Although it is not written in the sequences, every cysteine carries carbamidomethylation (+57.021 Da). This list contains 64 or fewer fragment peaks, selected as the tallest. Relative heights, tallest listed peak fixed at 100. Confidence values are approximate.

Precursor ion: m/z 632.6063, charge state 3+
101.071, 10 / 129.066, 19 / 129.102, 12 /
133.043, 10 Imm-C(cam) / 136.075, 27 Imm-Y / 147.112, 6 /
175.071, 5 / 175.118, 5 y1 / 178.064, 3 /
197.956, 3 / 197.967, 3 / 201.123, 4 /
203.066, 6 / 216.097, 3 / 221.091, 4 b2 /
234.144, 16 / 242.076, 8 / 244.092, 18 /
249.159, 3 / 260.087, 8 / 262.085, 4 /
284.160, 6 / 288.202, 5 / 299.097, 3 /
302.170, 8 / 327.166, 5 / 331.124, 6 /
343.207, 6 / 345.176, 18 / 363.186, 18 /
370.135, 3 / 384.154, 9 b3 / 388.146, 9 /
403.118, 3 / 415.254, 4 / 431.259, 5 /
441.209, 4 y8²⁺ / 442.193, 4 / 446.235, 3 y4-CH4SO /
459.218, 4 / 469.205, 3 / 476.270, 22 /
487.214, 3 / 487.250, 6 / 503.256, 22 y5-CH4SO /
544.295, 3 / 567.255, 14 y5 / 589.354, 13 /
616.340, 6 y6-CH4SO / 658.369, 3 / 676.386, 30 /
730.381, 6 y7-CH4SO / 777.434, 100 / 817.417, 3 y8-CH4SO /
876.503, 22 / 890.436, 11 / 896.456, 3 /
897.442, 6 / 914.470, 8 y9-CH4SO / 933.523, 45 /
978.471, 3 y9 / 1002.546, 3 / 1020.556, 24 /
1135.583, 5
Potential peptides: {"YGYITCCPSNLGTSM(+15.99)R": "highly likely, 90%"}
PTMs: oxidation on M15; Elemental formula: C78H122N22O27S3; Mass error: -2.2 ppm; Matched intensity: 19%; Bonds covered: 6 of 15; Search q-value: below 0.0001; Precursor neutral mass: 1894.797 Da
Looks chimeric with: AGDSGVTSLIESK, 2+, precursor 632.32. Ions: 129.066 is b2, 147.112 is y1, 234.144 is y2, 244.092 is b3, 331.124 is b4, 363.186 is y3, 388.146 is b5, 476.270 is y4, 487.214 is b6, 589.354 is y5, 676.386 is y6, 777.434 is y7, 876.503 is y8, 933.523 is y9, 1020.556 is y10, 1135.583 is y11

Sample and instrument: The sample comes from Schistosoma mansoni. Experimental condition: material: esophageal fragment of adult worm; time: adult, 45 days after mouse infection. Digestion of the proteins employed trypsin. Run on Q Exactive HF.